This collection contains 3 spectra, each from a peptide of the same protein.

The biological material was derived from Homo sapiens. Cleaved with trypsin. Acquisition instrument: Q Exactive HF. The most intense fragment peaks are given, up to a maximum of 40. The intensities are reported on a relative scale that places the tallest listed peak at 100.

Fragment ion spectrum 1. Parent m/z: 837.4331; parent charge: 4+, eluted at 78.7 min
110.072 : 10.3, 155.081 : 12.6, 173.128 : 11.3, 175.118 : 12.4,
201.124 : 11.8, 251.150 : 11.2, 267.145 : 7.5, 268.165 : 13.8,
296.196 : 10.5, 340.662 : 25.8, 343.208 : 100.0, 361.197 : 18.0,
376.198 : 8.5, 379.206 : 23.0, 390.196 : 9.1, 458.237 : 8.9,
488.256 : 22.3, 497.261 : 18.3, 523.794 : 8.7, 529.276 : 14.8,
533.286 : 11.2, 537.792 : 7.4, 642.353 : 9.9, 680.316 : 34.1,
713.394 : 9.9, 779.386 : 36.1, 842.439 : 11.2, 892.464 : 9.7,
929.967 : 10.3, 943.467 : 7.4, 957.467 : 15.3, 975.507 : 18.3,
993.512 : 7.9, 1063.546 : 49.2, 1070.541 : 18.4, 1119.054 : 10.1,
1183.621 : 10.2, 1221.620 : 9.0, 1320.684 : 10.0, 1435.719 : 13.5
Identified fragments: 175.118 = y1 +R | 343.208 = y3 +PA | 458.237 = y4 +D | 529.276 = y5 +A | 642.353 = y6 +L | 713.394 = y7 +A | 842.439 = y8 +E | 957.467 = y9 +D | 1070.541 = y10 +L | 1183.621 = y11 +L | 1320.684 = y12 +H | 1435.719 = y13 +D | 929.967 = y16^2 +YFI | 1063.546 = y19^2 +PGI | 251.150 = b2 +HL | 379.206 = b3 +Q | 533.286 = b5 +PG | 267.145 = b5^2 | 680.316 = b6 +M[Oxidation] | 340.662 = b6^2 | 779.386 = b7 +V | 390.196 = b7^2 | 892.464 = b8 +L | 993.512 = b9 +T | 497.261 = b9^2 | 1221.620 = b11 +VE | 1119.054 = y20-18^2 | 361.197 = b3-18 | 975.507 = b9-18 | 488.256 = b9-18^2 | 537.792 = b10-18^2 | 155.081 = internal-PG | 173.128 = internal-TV-28 | 201.124 = internal-TV | 268.165 = internal-PGI | 110.072 = imm. H
Putative peptide: HLQPGM[Oxidation]VLTVEPGIYFIDHLLDEALADPAR (secure, 99%)

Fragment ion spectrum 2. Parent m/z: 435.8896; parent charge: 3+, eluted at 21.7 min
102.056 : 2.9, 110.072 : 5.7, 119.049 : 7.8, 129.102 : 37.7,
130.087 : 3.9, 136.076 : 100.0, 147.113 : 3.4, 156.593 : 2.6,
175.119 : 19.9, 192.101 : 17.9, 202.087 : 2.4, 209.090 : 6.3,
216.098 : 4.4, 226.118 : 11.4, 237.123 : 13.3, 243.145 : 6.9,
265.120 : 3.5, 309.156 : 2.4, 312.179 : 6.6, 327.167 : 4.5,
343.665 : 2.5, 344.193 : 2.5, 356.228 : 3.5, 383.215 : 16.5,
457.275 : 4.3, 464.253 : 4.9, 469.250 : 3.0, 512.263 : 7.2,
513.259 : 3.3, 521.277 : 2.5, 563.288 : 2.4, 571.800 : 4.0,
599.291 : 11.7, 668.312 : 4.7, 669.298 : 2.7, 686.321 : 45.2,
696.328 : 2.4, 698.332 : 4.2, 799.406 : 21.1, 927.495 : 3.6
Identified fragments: 175.119 = y1 +R | 312.179 = y2 +H | 156.593 = y2^2 | 383.215 = y3 +A | 512.263 = y4 +E | 599.291 = y5 +S | 686.321 = y6 +S | 343.665 = y6^2 | 799.406 = y7 +I | 927.495 = y8 +K | 464.253 = y8^2 | 521.277 = y9^2 +N | 571.800 = y10^2 +T | 265.120 = b2 +YT | 668.312 = y6-18 | 669.298 = y6-17 | 563.288 = y10-17^2 | 237.123 = a2 | 216.098 = internal-TN | 243.145 = internal-NK | 344.193 = internal-TNK | 356.228 = internal-NKI | 457.275 = internal-TNKI | 102.056 = imm. E | 110.072 = imm. H | 136.076 = imm. Y
Putative peptide: YTNKISSEAHR (secure, 99%)

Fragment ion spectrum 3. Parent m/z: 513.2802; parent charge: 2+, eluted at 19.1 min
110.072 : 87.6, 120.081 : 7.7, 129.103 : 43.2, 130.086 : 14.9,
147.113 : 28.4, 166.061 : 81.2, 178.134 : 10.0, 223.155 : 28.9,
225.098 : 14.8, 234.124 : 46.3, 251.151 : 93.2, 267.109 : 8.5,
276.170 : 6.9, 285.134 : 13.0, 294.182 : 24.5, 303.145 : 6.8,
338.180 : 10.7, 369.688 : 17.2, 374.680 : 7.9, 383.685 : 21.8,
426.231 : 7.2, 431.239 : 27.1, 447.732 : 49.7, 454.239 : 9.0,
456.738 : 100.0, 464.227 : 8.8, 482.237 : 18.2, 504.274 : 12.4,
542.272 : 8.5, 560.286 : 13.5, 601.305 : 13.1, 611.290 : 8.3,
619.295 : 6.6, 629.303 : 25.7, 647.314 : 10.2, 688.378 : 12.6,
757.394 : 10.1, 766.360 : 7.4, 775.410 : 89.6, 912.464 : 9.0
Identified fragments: 147.113 = y1 +K | 294.182 = y2 +F | 431.239 = y3 +H | 560.286 = y4 +E | 688.378 = y5 +K | 775.410 = y6 +S | 912.464 = y7 +H | 456.738 = y7^2 | 251.151 = b2 +IH | 338.180 = b3 +S | 129.103 = y1-18 | 130.086 = y1-17 | 276.170 = y2-18 | 542.272 = y4-18 | 757.394 = y6-18 | 447.732 = y7-18^2 | 223.155 = a2 | 504.274 = precursor-18^2 | 225.098 = internal-HS | 267.109 = internal-EH | 285.134 = internal-HF | 482.237 = internal-HSKE | 110.072 = imm. H | 120.081 = imm. F
Putative peptide: IHSKEHFK (secure, 99%)

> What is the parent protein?
Xaa-Pro dipeptidase (PEPD, P12955).

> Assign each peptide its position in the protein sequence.
IHSKEHFK (111-118), YTNKISSEAHR (197-207), HLQPGMVLTVEPGIYFIDHLLDEALADPAR (402-431).

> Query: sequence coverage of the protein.
49 out of 493 residues (10%).